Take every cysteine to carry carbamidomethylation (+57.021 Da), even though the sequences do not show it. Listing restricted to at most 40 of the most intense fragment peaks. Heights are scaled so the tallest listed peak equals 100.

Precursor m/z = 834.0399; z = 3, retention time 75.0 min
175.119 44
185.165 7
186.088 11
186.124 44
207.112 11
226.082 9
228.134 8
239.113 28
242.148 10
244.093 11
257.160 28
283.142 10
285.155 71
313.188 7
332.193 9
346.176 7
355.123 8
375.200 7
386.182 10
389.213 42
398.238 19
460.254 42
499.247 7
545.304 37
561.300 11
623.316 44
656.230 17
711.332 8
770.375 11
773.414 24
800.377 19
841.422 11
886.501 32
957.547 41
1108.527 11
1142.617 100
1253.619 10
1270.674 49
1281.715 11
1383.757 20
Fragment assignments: 186.09 (y2-H2O+) | 226.08 (b2-H2O+) | 244.09 (b2+) | 257.16 (AGK internal) | 313.19 (PSK internal) | 332.19 (y3+) | 355.12 (b3-H2O+) | 389.21 (y4+) | 460.25 (y5+) | 623.32 (y6+) | 656.23 (b5-H2O+) | 770.38 (y7+) | 841.42 (y8+)
Leading candidate: ENEDWWAPSKDATEAFYAGKGQ (confidence 0.90)
Calculated monoisotopic mass: 2499.0979 Da
Precursor mass error: -0.0 ppm
Intensity explained: 28%
Bonds covered: 7 of 21
Residues whose order the peaks leave open: E1-N2, E3-E14, K20-Q22

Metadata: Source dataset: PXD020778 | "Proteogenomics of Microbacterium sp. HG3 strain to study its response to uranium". Sample: Microbacterium sp. Proteolysis: trypsin. What were the spectra measured on? Q Exactive HF.